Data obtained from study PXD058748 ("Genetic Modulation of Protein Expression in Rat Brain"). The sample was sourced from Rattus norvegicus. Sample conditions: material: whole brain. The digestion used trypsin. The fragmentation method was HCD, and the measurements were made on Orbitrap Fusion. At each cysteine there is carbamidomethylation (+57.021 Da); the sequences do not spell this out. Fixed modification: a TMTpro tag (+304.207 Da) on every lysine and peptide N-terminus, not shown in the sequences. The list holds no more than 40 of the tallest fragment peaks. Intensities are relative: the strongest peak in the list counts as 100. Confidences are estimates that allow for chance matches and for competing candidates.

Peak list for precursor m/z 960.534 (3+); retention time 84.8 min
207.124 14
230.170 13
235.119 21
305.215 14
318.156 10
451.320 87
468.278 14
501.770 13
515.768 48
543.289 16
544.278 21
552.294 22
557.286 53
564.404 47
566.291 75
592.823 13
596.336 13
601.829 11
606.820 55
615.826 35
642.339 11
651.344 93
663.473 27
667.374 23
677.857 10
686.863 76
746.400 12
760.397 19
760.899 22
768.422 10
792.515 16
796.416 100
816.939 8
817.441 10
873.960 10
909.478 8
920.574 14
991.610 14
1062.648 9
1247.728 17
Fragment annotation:
451.320  y(1) +K
564.404  y(2) +I
663.473  y(3) +V
792.515  y(4) +E
920.574  y(5) +Q
991.610  y(6) +A
1062.648  y(7) +A
1247.728  y(10) +GGA
468.278  b(1) +Y
596.336  b(3) +GA
667.374  b(4) +A
796.416  b(5) +E
515.768  b(7)(2+) +PH
566.291  b(8)(2+) +T
615.826  b(9)(2+) +V
651.344  b(10)(2+) +A
686.863  b(11)(2+) +A
760.397  b(12)(2+) +F
816.939  b(13)(2+) +L
873.960  b(15)(2+) +GG
909.478  b(16)(2+) +A
557.286  b(8)-H2O(2+)
606.820  b(9)-H2O(2+)
642.339  b(10)-H2O(2+)
677.857  b(11)-H2O(2+)
768.422  a(5)
207.124  int. PH-CO
235.119  int. PH
305.215  tag ion
760.899  b(12)(2+) 13C
817.441  b(13)(2+) 13C
Putative peptide: YGAAEPHTVAAFLGGAAAQEVIK
Match confidence: almost certain
Chemical formula: C119[13C]14H209N29[15N]4O37; Cleavages seen: 19 of 22; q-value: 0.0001; Observed mass: 2878.580 Da; Order not shown by the fragments: G2-A3, P6-H7